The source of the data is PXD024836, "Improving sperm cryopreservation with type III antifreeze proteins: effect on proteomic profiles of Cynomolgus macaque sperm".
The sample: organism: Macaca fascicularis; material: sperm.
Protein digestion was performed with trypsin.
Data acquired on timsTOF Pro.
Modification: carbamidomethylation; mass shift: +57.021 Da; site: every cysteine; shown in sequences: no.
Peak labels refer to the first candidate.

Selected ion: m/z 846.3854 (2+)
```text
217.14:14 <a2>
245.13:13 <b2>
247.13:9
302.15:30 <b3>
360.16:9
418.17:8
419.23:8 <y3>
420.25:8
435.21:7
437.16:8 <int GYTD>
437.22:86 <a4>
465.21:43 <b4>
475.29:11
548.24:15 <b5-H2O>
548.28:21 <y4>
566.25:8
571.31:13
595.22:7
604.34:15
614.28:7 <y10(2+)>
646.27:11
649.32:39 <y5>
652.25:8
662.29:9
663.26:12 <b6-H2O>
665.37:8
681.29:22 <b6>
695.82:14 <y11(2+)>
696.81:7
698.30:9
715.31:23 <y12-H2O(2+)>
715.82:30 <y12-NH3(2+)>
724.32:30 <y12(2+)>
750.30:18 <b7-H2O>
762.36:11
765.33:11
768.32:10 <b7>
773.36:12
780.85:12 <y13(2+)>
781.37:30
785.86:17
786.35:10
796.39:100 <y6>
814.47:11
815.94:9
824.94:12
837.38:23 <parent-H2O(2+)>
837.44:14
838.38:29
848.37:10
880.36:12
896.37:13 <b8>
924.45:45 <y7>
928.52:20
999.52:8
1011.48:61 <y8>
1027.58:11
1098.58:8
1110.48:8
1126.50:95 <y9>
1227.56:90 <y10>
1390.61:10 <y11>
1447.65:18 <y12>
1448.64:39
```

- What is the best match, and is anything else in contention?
  MLGYTDSQFTELMR
Probability correct: 0.99
Runners-up: none found

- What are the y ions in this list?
  y3, y4, y5, y6, y7, y8, y9, y10, y11, y12 and y13.

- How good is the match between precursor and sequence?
  Against the calculated m/z of 846.3920, the error is -7.8 ppm.

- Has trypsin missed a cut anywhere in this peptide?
  Missed sites: 0.

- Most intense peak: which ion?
  The ion observed at m/z 796.39 is y6. It represents the last 6 residues (FTELMR), charge 1+.